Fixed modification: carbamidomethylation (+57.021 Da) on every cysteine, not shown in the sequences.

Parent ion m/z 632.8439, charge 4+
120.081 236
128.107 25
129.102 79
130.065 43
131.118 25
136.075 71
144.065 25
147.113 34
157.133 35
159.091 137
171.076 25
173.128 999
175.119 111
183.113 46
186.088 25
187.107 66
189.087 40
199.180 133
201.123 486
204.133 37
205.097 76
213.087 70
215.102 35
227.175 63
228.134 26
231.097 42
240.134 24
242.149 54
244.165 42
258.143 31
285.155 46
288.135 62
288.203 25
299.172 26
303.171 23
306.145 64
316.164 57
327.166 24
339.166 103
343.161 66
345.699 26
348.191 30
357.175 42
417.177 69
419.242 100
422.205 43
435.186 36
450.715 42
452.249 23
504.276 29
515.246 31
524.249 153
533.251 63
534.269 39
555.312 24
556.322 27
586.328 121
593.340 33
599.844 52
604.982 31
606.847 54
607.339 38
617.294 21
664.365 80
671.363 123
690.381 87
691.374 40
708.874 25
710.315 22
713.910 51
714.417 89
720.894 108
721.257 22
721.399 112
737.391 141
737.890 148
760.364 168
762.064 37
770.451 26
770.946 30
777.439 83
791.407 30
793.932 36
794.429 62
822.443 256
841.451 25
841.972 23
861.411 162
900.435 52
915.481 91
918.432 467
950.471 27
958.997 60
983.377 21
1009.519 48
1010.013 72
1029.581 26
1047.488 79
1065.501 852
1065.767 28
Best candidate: ILQGVTSWGLGCARPNKPGVYVR 99%
Molecular formula: C113H182N34O30S | Calculated mass: 2527.3482 Da | Precursor mass error: -0.7 ppm | Backbone bonds with an ion: 12 of 22 | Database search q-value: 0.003 | Source protein: Plasminogen (PLG, P00747) | Protein positions: 773-795 | Protein's organism: Homo sapiens | Termini: one end was not made by the enzyme | Order taken from the database: Q3-V5, C12-R14, P15-K17, G19-V22
Annotation: 136.075 = Imm-Y; 159.091 = Imm-W; 175.119 = y1; 199.180 = a2; 227.175 = b2; 345.699 = y6++; 419.242 = y3-H2O; 593.340 = y5; 708.874 = y12++; 737.391 = y13++; 737.890 = y13++ iso1; 793.932 = y14++; 794.429 = y14++ iso1; 822.443 = y15++; 915.481 = y16++; 958.997 = y17++; 1009.519 = y18++; 1010.013 = y18++ iso1; 1029.581 = y9

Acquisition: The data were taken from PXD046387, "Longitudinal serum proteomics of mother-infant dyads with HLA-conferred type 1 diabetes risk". The sample was obtained from Homo sapiens. Serum proteomes were profiled longitudinally in mother-infant dyads with HLA-conferred type 1 diabetes susceptibility, where infants were weaned to extensively hydrolyzed or regular infant formula. Maternal samples were taken in pregnancy, at delivery and postpartum, and infant samples from cord blood onward, to study feeding effects, dyad correlations and perinatal and age-related changes. Experimental condition: material: serum; clinical group: HLA-conferred type 1 diabetes risk; time: time of delivery. Protease for the digest: trypsin. Instrument used: Q Exactive HF. Fragmentation used: HCD.